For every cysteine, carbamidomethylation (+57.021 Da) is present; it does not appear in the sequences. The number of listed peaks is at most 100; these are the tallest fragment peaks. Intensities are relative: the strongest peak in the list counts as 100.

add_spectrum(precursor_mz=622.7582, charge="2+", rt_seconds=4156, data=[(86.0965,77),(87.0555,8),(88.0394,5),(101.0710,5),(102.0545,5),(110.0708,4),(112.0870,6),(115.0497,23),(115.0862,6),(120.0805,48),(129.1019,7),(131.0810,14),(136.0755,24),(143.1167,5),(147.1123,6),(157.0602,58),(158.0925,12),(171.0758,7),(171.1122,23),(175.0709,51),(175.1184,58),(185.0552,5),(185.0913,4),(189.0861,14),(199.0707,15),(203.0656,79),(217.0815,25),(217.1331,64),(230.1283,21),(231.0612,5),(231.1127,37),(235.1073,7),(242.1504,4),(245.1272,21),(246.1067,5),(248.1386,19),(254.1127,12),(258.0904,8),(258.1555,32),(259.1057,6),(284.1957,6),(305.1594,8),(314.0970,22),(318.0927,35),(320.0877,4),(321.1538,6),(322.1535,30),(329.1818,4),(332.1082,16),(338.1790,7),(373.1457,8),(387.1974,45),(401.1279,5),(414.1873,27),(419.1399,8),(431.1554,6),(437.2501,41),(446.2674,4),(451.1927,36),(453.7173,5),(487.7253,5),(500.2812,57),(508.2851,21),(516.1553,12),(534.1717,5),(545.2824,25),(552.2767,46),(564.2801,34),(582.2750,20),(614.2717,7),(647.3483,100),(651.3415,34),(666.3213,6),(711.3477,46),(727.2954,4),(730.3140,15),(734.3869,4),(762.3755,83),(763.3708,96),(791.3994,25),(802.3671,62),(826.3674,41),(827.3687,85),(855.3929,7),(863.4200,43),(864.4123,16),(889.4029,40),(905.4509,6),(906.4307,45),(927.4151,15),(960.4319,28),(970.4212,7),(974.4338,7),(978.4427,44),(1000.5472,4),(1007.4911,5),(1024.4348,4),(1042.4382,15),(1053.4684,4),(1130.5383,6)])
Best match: SDDTDFIEM(ox)R (very strong)
PTMs: oxidation on M9
Theoretical neutral mass: 1243.5027 Da
Precursor mass error: -0.7 ppm
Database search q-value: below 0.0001
From protein: Uncharacterized protein (MEDL_53270, A0A8S3UF80)
Organism: Mytilus edulis
Order taken from the database: S1-D2
Identified fragments:
175.1184 y1
322.1535 y2
451.1927 y3
564.2801 y4
711.3477 y5
826.3674 y6
927.4151 y7
1042.4382 y8
203.0656 b2
318.0927 b3
419.1399 b4
534.1717 b5
158.0925 y1-NH3
258.1555 y2-CH4SO
387.1974 y3-CH4SO
500.2812 y4-CH4SO
647.3483 y5-CH4SO
762.3755 y6-CH4SO
863.4200 y7-CH4SO
1024.4348 y8-H2O
185.0552 b2-H2O
401.1279 b4-H2O
516.1553 b5-H2O
175.0709 a2
314.0970 internal DDT-H2O
332.1082 internal DDT
86.0965 immonium L/I
88.0394 immonium D
102.0545 immonium E
112.0870 immonium R-NH3
120.0805 immonium F

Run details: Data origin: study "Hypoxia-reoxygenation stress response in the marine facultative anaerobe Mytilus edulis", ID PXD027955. The sample was taken from Mytilus edulis. Conditions of this sample: material: digestive gland mitochondria; extract: phosphoprotein enrichment; treatment: normoxic control. Peptides were produced with trypsin as the protease. Run on Q Exactive.